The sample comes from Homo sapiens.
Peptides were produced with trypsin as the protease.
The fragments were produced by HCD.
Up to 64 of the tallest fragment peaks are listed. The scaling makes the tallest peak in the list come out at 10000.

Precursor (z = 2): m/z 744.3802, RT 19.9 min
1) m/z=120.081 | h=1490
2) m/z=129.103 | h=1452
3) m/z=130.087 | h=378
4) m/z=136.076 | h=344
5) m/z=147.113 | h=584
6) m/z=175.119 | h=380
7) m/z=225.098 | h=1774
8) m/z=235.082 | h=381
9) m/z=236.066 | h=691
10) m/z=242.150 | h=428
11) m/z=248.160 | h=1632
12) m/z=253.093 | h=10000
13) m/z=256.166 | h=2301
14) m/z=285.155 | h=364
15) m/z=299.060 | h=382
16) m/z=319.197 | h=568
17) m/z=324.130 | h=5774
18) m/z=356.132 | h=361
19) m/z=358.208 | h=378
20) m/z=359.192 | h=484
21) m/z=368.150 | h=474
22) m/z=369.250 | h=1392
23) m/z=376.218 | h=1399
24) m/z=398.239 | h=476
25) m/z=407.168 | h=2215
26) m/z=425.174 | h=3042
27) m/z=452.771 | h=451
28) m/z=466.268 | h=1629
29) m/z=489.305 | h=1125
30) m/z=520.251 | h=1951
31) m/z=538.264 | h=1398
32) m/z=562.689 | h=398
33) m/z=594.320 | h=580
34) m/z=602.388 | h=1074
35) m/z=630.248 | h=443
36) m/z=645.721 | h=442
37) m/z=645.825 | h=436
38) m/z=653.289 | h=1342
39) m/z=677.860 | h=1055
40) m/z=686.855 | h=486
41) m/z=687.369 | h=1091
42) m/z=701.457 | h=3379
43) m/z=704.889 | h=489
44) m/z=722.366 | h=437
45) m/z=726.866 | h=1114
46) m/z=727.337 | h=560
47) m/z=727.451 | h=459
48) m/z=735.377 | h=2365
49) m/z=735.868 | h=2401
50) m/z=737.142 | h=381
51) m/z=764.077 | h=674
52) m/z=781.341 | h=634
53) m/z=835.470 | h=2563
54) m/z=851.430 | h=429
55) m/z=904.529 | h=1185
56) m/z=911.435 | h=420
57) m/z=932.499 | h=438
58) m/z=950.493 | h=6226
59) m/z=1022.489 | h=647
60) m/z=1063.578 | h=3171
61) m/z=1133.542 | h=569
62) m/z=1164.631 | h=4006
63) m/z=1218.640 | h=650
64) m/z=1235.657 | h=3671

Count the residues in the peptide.
14 amino acid residues.

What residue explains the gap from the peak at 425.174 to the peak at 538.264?
Gap 113.090: leucine or isoleucine (L/I), residue mass 113.084.

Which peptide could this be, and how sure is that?
1. DHATLN[+0.9840]GALQFATK (secure, 99%)

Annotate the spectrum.
253.093 b2
950.493 y9
324.130 b3
1164.631 y11
1235.657 y12
1063.578 y10
425.174 b4
835.470 y8
735.868 precursor-NH3++
735.377 precursor-H2O++
407.168 b4-H2O
520.251 b5-H2O
225.098 a2
248.160 y2
466.268 y4
120.081 imm(F)
129.103 y1-H2O
538.264 b5
653.289 b6
677.860 y13-H2O++
1218.640 y12-NH3
1022.489 b10
781.341 b8
147.113 y1
594.320 y5
319.197 y3
686.855 y13++
932.499 y9-H2O
242.150 int. LQ
235.082 b2-H2O
130.087 y1-NH3

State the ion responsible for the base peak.
The ion b2 accounts for m/z 253.093: the first 2 residues (DH), charge 1+.

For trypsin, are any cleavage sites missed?
Zero missed sites.